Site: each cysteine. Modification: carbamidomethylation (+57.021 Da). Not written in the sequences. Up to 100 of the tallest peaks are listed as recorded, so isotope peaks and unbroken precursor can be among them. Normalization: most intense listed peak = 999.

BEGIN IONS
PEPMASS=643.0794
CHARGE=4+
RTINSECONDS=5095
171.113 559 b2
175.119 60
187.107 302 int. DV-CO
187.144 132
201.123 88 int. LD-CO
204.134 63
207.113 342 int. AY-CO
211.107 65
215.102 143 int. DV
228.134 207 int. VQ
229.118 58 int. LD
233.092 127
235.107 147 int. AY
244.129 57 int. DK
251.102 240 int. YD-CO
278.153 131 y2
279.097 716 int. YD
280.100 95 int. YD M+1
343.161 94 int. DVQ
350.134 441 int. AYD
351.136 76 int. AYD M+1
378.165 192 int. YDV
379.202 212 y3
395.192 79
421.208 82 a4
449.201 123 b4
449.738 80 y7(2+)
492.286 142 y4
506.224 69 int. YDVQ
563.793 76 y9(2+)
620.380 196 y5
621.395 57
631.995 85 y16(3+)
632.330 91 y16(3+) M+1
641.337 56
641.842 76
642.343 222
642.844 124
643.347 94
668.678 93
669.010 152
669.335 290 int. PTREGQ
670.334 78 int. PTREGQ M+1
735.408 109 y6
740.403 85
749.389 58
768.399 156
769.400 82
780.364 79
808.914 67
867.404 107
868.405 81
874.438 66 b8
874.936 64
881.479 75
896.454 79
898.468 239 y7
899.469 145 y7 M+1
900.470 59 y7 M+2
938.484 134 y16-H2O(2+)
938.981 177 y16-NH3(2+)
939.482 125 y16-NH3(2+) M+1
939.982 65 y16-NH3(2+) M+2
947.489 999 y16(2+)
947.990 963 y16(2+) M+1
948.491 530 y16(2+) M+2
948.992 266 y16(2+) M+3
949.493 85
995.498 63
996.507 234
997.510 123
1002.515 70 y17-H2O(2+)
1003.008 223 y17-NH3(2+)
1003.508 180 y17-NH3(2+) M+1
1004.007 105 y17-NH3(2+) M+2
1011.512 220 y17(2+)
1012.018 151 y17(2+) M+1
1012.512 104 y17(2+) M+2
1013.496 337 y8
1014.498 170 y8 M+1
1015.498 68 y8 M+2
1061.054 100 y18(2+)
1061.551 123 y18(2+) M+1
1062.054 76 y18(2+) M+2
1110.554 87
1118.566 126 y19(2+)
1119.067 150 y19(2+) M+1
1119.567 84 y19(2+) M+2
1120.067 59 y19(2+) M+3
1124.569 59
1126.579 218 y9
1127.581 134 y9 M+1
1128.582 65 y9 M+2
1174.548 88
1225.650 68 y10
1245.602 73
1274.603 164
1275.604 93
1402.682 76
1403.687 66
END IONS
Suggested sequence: VAYDVQPTREGQVLDYDKLTMK
Estimated confidence: confident
PTMs: none
Formula: C113H181N29O37S
Intensity explained: 77%
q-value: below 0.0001
Source protein: DNA-directed RNA polymerase subunit alpha (rpoA, Q5LW32)
Position in protein: 182-203
Protein's organism: Ruegeria pomeroyi
Measured neutral mass: 2568.288 Da

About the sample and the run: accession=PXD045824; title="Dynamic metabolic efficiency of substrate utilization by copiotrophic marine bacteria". The study covers Alteromonas macleodii and Ruegeria pomeroyi DSS-3. Recorded for this sample: strain: DSS-3; material: cells; medium: glucose + acetate. The enzyme used for digestion was trypsin. Spectrometer: Orbitrap Fusion.